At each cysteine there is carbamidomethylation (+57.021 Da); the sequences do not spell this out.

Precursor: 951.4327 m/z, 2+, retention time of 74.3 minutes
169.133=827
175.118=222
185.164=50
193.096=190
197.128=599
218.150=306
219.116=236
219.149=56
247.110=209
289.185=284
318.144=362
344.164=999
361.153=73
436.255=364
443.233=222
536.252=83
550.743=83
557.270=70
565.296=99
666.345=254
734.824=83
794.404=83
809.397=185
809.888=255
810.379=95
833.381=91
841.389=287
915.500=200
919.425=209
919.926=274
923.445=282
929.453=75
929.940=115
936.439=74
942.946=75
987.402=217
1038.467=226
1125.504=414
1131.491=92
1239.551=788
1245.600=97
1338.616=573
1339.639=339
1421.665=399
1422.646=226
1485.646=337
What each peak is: 169.133 is internal PV-CO, 193.096 is a2, 197.128 is internal PV, 218.150 is y2, 219.116 is internal VM[+15.9949]-CO, 247.110 is internal VM[+15.9949], 289.185 is y3, 318.144 is b3, 344.164 is internal PVM[+15.9949], 361.153 is internal M[+15.9949]VN, 436.255 is y4, 443.233 is internal PVM[+15.9949]V, 557.270 is internal PVM[+15.9949]VN, 565.296 is y5, 666.345 is y6, 794.404 is y7, 841.389 is y15^2, 923.445 is y8, 1038.467 is y9, 1125.504 is y10, 1239.551 is y11, 1338.616 is y12, 1485.646 is y13
Hits:
1. GYPVM[+15.9949]VNSDEQTEFAAK | 0.99
Modified residues: oxidation on M5
Calculated mass: 1900.8513 Da
Mass error: -0.2 ppm
Share of listed intensity explained: 69%
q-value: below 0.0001

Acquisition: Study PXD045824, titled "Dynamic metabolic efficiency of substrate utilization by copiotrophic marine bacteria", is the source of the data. Organisms in this study: Alteromonas macleodii and Ruegeria pomeroyi DSS-3. Conditions of this sample: strain: DSS-3; material: cells; medium: acetate. Proteolytic enzyme: trypsin. Instrument used: Orbitrap Fusion.